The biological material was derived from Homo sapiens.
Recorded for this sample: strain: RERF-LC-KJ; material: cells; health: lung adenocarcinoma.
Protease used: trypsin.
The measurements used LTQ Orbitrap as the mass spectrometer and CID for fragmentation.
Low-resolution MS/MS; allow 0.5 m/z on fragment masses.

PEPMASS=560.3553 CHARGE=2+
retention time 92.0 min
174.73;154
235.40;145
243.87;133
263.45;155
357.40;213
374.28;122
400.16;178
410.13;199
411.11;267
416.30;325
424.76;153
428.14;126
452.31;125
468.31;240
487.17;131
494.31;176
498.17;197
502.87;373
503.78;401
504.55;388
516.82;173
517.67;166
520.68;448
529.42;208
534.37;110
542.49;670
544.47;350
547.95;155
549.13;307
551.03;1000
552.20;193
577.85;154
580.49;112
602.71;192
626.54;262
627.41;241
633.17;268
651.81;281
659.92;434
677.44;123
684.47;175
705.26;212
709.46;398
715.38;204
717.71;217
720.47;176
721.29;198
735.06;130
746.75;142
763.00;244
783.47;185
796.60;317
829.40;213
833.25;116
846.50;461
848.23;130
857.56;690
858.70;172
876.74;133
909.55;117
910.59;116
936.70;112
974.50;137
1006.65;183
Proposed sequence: LPLGLLLHPF
Confidence: 98%
Mods: none
Chemical formula: C57H90N12O11
Mass error: +9.7 ppm
Intensity explained: 25%
Bond coverage: 6 of 9
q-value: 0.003
Stretches of unproven order: G4-L5, P9-F10
Fragment ions: 400.16 [y3]; 494.31 [b5]; 503.78 [y9²⁺]; 551.03 [precursor-H2O²⁺]; 626.54 [y5]; 720.47 [b7]; 796.60 [y7]; 857.56 [b8]; 858.70 [b8 iso1]; 909.55 [y8]; 936.70 [b9-H2O]; 1006.65 [y9]